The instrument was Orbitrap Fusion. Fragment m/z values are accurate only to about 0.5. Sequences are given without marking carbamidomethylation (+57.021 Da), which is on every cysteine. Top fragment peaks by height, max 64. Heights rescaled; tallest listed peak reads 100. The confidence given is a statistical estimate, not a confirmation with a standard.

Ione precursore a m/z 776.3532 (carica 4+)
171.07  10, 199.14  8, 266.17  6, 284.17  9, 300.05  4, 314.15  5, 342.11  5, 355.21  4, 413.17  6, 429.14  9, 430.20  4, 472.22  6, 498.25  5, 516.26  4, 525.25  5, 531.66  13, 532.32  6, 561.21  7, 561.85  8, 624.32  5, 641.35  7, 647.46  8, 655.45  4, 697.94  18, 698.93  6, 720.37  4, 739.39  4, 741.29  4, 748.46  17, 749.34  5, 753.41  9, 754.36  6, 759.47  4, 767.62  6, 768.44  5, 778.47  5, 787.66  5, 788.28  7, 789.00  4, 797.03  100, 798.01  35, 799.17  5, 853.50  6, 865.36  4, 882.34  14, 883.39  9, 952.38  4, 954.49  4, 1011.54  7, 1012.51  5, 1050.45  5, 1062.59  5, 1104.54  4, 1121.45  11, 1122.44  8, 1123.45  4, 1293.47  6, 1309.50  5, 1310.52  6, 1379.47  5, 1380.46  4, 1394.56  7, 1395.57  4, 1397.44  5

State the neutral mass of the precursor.
3101.384 Da, found by subtracting 1.00728 from the m/z and multiplying the difference by 4.

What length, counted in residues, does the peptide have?
29 residues long.

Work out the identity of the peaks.
y2 +EK[Label:13C(6)15N(2)] = 284.17; y3 +E = 413.17; y5 +PM = 641.35; y9 = 1050.45; y10 +A = 1121.45; y10^2 = 561.21; y12^2 +GD = 647.46; y13 +T = 1394.56; y13^2 = 697.94; y14^2 +T = 748.46; y15^2 +P = 797.03; y16^2 +L = 853.50; b5 = 525.25; b6 +V = 624.32; b7 +E = 753.41; b8 +E = 882.34; b12 = 1310.52; b13 +S = 1397.44; y2-18 = 266.17; y10-17 = 1104.54; b8-17 = 865.36; b13-18 = 1379.47; y15^3 or b10-18^2 = 531.66; b8 isotope = 883.39; y10 isotope = 1122.44; y13 isotope = 1395.57

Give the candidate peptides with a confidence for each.
SK[Label:13C(6)15N(2)]EGDVEEPTDDSLPTTGDAGGR[Label:13C(6)15N(4)]EPMEEK[Label:13C(6)15N(2)] (very high)

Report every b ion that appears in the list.
b5, b6, b7, b8, b12 and b13.

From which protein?
General transcription factor 3C polypeptide 4 (GTF3C4, Q9UKN8), residues 640 to 668.